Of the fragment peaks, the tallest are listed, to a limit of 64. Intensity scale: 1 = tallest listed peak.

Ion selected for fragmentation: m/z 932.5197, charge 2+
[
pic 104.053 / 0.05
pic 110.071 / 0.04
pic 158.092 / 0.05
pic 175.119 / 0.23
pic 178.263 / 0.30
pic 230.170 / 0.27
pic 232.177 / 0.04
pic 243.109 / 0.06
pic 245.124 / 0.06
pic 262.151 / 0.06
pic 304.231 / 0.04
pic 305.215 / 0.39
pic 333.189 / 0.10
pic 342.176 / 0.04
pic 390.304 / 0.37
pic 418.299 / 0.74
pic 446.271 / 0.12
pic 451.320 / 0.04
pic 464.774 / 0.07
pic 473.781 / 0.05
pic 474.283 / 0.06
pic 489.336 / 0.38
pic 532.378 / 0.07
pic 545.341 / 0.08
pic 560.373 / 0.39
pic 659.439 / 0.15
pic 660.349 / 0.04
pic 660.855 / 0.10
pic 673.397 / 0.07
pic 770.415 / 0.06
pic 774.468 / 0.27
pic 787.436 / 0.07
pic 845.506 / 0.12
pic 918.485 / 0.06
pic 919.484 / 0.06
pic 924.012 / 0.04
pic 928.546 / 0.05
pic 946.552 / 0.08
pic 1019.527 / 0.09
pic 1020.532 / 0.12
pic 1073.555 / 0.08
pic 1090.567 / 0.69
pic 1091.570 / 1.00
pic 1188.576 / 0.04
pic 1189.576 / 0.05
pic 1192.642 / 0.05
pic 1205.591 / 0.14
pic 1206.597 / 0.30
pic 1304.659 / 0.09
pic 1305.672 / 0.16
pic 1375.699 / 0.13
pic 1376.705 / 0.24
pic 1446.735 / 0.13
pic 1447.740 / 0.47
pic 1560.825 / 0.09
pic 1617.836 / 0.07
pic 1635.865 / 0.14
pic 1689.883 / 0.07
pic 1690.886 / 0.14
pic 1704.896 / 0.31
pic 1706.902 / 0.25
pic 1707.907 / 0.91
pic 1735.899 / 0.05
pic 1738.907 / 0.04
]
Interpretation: [TMTpro]-LAAVDATMNQVLASR
Match probability: 99%
Runners-up: none
Calculated mass: 1863.0209 Da
Precursor mass error: +2.1 ppm
Intensity explained: 50%
Bond coverage: 14 of 14
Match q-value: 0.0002
Protein: Protein disulfide-isomerase A6 (Pdia6, Q3TML0)
Fragment annotation: 418.299 [b1] | 1090.567 [y10] | 305.215 [cleaved tag] | 560.373 [b3] | 489.336 [b2] | 390.304 [a1] | 774.468 [b5] | 175.119 [y1] | 659.439 [b4] | 1205.591 [y11] | 1446.735 [y14] | 1375.699 [y13] | 446.271 [y4] | 845.506 [b6] | 333.189 [y3] | 1304.659 [y12] | 1019.527 [y9] | 946.552 [b7] | 545.341 [y5] | 673.397 [y6] | 787.436 [y7] | 532.378 [a3] | 919.484 [y8 13C] | 262.151 [y2] | 245.124 [y2-NH3] | 770.415 [y7-NH3] | 243.109 [NQ internal] | 918.485 [y8] | 158.092 [y1-NH3] | 104.053 [imm M] | 1189.576 [y11-NH3 13C] | 928.546 [b7-H2O] | 924.012 [prec-NH3²⁺] | 342.176 [NQV internal] | 1188.576 [y11-NH3]

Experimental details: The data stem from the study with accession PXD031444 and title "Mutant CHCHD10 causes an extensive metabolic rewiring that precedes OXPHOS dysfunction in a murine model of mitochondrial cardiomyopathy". Taxonomy: Mus musculus. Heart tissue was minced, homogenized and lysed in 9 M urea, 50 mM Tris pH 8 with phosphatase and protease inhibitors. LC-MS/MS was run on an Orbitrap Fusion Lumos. Recorded for this sample: material: heart. Digestion enzyme: trypsin. Instrument and fragmentation method: Orbitrap Fusion Lumos, HCD.